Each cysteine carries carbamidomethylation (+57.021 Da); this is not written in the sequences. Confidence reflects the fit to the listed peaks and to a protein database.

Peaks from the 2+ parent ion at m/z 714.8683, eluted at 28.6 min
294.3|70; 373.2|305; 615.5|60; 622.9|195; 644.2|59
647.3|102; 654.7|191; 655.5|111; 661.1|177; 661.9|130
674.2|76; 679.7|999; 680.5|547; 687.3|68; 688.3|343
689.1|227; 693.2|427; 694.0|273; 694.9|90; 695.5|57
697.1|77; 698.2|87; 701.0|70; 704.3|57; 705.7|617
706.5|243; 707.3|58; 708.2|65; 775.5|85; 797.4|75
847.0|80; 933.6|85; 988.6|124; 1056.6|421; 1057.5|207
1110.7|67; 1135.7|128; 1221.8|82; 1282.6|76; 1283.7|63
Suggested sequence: RTN[Deamidated]TIMQAAFFK
Conf.: 30%
Identified fragments:
705.7 precursor-H2O++
1056.6 y_9
373.2 b_3
1057.5 y_9 13C
1135.7 b_10
988.6 b_9
1282.6 b_11
294.3 y_2
1283.7 b_11 13C

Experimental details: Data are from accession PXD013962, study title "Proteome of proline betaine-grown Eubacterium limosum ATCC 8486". The material is from Eubacterium limosum. Proteolytic enzyme: trypsin. Mass spectrometer: Orbitrap Fusion. The fragment scans are low resolution (about ±0.5 m/z).